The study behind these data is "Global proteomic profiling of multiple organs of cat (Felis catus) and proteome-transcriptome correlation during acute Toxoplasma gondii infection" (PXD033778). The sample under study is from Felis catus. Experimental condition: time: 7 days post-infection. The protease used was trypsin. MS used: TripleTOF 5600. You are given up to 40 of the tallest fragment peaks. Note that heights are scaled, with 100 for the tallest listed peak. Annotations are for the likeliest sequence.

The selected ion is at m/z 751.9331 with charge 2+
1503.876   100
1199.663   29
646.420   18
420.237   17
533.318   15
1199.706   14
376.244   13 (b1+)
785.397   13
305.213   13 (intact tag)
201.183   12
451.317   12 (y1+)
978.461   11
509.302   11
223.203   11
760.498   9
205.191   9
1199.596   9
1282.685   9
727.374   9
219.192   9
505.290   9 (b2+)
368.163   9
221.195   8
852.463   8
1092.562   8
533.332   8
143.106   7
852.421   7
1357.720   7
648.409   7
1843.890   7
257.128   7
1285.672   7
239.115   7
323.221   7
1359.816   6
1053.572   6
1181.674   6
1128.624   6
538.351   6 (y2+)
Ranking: {"(+304.21)-AEFAEISK(+304.21)": "65%"}